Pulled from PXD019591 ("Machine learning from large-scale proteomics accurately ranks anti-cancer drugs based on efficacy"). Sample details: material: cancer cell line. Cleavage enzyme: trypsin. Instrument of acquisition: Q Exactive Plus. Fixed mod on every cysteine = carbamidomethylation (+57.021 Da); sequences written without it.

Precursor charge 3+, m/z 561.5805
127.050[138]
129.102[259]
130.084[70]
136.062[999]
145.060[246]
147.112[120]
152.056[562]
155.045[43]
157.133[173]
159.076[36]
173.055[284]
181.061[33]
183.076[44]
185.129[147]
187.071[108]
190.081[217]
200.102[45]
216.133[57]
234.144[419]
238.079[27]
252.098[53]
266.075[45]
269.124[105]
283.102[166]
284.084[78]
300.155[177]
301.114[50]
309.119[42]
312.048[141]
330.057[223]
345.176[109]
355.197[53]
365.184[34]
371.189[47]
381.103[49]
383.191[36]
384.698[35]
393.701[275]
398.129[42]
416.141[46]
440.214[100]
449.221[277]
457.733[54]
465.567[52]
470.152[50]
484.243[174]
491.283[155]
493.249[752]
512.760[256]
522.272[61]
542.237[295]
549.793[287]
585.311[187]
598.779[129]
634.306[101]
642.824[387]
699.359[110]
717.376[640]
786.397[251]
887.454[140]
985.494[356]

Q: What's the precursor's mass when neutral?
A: M = (m/z − 1.00728) × 3 = 1681.720 Da.

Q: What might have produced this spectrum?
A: DGQDAIAQS[Phospho]PEKESK
Conf.: 0.99

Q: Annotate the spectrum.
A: 493.249 (y(9)-H3PO4 2+), 717.376 (y(6)), 234.144 (y(2)), 642.824 (y(12)-H3PO4 2+), 985.494 (y(9)-H3PO4), 542.237 (y(9) 2+), 549.793 (y(10)-H3PO4 2+), 173.055 (b(2)), 393.701 (y(7)-H3PO4 2+), 129.102 (y(1)-H2O), 786.397 (y(7)-H3PO4), 145.060 (a(2)), 585.311 (y(11)-H3PO4 2+), 300.155 (internal DAI), 157.133 (internal AI-CO), 283.102 (b(3)-H2O), 491.283 (y(4)), 185.129 (internal AI), 598.779 (y(10) 2+), 147.112 (y(1)), 699.359 (y(6)-H2O), 345.176 (y(3)-H2O), 187.071 (internal DA), 284.084 (b(3)-NH3), 130.084 (y(1)-NH3), 216.133 (y(2)-H2O), 457.733 (y(8)-H3PO4 2+), 355.197 (internal PEK), 301.114 (b(3)), 470.152 (b(5)-NH3), 416.141 (b(4)), 200.102 (internal AQ), 155.045 (b(2)-H2O), 398.129 (b(4)-H2O), 159.076 (internal DA-CO)

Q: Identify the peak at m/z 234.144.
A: m/z 234.144 represents y(2), namely the last 2 residues (SK), charge 1+.